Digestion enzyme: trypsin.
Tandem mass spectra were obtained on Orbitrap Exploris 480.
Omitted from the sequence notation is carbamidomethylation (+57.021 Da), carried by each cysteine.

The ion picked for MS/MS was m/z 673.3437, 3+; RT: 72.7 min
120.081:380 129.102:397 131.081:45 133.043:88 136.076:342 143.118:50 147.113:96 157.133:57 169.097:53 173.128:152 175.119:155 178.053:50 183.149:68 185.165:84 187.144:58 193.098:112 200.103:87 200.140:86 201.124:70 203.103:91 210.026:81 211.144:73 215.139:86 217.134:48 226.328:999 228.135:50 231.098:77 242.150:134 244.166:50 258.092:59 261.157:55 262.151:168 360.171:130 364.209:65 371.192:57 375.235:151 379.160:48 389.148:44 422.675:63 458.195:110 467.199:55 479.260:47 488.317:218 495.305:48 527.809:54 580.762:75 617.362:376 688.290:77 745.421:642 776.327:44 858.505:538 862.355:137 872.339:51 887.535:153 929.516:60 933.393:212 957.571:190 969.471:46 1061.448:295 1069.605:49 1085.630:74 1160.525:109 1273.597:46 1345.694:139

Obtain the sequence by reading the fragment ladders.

The neutral mass of the precursor (m/z 673.3437, 3+) is 2017.009 Da.

y ladder, starting at 19.018 for water plus a proton, read from the C-terminus:
y1 175.119: +156.101 = R
y2 262.151: +87.032 = S
y3 375.235: +113.084 = L/I
y4 488.317: +113.082 = L/I
y5 617.362: +129.045 = E
y6 745.421: +128.059 = Q
y7 858.505: +113.084 = L/I
y8 957.571: +99.066 = V
y9 1085.630: +128.059 = Q
MH+ - last y ion: 932.39 = an unread stretch

Series: b; read from: N-terminus; start: a proton (1.007):
b2 200.140: +199.133 = a gap that may be A + K (this step gives no order)
b3 360.171: +160.031 = C(+57.02)
b 688.290: +328.119 = an unread stretch
b 862.355: +174.065 = a gap consistent with S + S
b 933.393: +71.038 = A
b 1061.448: +128.055 = Q
b 1160.525: +99.077 = V
b 1273.597: +113.072 = L/I

Combined: {199.133}C{328.119}{174.065}AQVLQELLSR. These steps give only the mass of each gap. Mass does not tell L from I, so L stands for either.

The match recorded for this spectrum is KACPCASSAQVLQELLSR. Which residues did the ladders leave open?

199.133 = KA (calculated 199.132)
328.119 = PC[+57.0215]A (calculated 328.121)
174.065 = SS (calculated 174.064)
The whole peptide comes to 2017.008 Da, against 2017.009 measured.

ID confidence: 99%
Annotation:
133.043: Imm-C(cam)
173.128: internal LS-28
175.119: y1
200.103: internal AQ
200.140: b2
201.124: internal LS
228.135: internal QV
242.150: internal LQ
258.092: internal CP
262.151: y2
360.171: b3
364.209: y6-18^2
371.192: internal LQE
375.235: y3
379.160: b7-18^2
422.675: b8-18^2
458.195: b9-18^2
467.199: b9^2
488.317: y4
580.762: b11^2
617.362: y5
688.290: b6
745.421: y6
858.505: y7
862.355: b8
933.393: b9
957.571: y8
1061.448: b10
1085.630: y9
1160.525: b11
1273.597: b12